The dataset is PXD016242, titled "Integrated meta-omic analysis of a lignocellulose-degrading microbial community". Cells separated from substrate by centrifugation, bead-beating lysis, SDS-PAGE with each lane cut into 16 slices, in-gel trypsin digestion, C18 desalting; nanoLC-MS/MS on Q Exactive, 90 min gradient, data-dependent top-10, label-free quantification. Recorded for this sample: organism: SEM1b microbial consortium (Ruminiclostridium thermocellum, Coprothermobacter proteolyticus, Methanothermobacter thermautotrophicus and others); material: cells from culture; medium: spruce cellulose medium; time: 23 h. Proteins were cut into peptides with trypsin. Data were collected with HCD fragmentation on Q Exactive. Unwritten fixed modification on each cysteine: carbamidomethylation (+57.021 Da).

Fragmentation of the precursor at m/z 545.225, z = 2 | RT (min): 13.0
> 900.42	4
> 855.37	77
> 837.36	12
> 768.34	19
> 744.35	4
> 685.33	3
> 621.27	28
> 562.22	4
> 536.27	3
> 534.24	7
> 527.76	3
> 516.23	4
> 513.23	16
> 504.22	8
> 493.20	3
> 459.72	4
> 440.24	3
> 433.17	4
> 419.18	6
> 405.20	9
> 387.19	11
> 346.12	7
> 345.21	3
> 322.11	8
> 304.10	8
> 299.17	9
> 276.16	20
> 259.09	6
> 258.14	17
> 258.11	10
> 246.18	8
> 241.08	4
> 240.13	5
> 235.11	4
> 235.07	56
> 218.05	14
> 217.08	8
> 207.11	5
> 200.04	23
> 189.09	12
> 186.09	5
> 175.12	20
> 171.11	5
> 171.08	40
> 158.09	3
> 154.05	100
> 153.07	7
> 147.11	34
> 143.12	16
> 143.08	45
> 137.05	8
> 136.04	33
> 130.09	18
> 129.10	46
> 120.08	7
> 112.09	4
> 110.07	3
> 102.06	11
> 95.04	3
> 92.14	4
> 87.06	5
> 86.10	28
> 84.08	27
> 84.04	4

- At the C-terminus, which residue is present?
  That is lysine (K).

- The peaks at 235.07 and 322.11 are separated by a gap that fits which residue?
  The separation is 87.04, consistent with serine (S) at residue mass 87.03.

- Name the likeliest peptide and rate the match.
  SM[Oxidation]SFSEEEK (confidence 0.99)

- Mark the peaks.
  84.04  imm. E-H2O
84.08  imm. K-NH3
102.06  imm. E
120.08  imm. F
129.10  y1-H2O
130.09  y1-NH3
147.11  y1
171.08  b2-CH4SO
235.07  b2
258.11  b3-CH4SO
258.14  y2-H2O
276.16  y2
304.10  b3-H2O
322.11  b3
346.12  int SEE
387.19  y3-H2O
405.20  y3
419.18  y7-H2O²⁺
493.20  y8-NH3²⁺
513.23  parent-CH4SO²⁺
516.23  y4-H2O
534.24  y4
621.27  y5
768.34  y6
837.36  y7-H2O
855.37  y7

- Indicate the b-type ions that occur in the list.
  b2 and b3.